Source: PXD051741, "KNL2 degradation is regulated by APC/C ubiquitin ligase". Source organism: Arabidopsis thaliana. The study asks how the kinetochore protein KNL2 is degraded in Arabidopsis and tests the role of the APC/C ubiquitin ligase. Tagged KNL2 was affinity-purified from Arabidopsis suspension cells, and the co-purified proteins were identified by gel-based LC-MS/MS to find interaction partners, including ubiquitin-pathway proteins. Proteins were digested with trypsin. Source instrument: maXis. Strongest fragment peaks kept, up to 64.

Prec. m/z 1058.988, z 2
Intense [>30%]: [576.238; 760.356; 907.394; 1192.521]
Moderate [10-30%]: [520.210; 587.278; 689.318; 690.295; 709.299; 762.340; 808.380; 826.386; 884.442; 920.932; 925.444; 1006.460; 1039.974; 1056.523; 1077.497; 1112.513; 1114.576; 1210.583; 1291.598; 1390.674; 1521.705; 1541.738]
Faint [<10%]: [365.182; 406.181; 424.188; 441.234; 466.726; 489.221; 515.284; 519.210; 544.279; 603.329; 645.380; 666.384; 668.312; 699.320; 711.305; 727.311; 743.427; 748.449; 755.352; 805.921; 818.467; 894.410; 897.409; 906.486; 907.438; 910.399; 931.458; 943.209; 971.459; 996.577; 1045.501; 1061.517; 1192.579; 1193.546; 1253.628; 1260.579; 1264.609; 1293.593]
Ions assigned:
mz,ion
519.210,y4
576.238,y5
689.318,y6
760.356,y7
907.394,y8
1006.460,y9
1077.497,y10
1192.521,y11
1291.598,y12
1390.674,y13
1521.705,y14
920.932,y17 2+
424.188,b3
727.311,b6
826.386,b7
925.444,b8
1210.583,b11
1541.738,b14
406.181,b3-H2O
709.299,b6-H2O
808.380,b7-H2O
907.438,b8-H2O
1192.579,b11-H2O
699.320,a6
Candidate peptides:
* EFFATMVVDAVM(ox)AIGNDDR (99%)
Modifications: oxidation on M12
Formula: C91H141N23O31S2
Calculated mass: 2115.9605 Da
Bond coverage: 13 of 18
From protein: T-complex protein 1 subunit eta (CCT7, Q9SF16)
Location: 176-194
Observed mass: 2115.961 Da